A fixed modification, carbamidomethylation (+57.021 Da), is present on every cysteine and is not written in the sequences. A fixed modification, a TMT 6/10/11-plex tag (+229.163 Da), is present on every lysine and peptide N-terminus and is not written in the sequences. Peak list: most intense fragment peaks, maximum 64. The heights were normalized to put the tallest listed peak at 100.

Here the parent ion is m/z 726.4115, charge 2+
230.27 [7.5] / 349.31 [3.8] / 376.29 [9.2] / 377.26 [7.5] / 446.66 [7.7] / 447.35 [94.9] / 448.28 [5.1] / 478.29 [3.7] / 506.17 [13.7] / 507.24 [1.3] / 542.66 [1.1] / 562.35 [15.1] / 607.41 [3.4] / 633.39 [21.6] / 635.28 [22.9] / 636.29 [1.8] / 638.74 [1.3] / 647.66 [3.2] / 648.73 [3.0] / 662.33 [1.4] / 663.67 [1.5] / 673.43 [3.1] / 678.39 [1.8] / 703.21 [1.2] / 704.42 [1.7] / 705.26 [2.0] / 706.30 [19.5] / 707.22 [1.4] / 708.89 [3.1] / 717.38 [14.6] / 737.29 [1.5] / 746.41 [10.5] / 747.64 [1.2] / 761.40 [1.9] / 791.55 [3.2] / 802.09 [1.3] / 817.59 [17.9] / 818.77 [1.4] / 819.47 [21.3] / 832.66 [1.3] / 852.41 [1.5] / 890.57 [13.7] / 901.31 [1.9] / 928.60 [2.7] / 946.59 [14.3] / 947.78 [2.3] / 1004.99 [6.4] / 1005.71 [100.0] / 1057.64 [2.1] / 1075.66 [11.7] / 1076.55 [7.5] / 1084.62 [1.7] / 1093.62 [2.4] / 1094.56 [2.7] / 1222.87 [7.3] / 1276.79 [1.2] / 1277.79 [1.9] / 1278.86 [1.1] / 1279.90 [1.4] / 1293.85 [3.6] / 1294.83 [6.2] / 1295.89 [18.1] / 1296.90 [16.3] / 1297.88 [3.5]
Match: FEEALADAK
Assignment confidence: near certain, 99%
Modifications: only the fixed ones | Chemical formula: C60[13C]8H108N12[15N]2O20 | Theoretical neutral mass: 1450.8073 Da | Cleavages seen: 8 of 8 | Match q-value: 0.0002 | Protein: Hsp70-Hsp90 organizing protein 2 (PAPYR_10873, A0ABQ8U510) | Residues: 54-62 | Measured neutral mass: 1450.808 Da
Peaks accounted for:
a1	349.31
y1	376.29
b1	377.26
y2	447.35
y2 13C	448.28
a2	478.29
b2	506.17
b2 13C	507.24
y3	562.35
a3	607.41
y4	633.39
b3	635.28
b3 13C	636.29
b4	706.30
b4 13C	707.22
precursor-H2O^2+	717.38
y5	746.41
a5	791.55
y6	817.59
y6 13C	818.77
b5	819.47
b6	890.57
y7-H2O	928.60
y7	946.59
y7 13C	947.78
b7	1005.71
y8-H2O	1057.64
y8	1075.66
b8	1076.55

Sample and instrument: The sample under study is from Paratrimastix pyriformis. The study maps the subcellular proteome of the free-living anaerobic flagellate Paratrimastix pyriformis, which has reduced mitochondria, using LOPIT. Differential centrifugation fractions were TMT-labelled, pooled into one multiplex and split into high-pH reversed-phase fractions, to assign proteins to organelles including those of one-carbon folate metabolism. Recorded for this sample: material: cells; tmt channels: differential centrifugation subcellular fractions (LOPIT). Peptides were generated by digestion with trypsin. Acquisition details: instrument Orbitrap Fusion, fragmentation CID. Fragment m/z values are accurate only to about 0.5.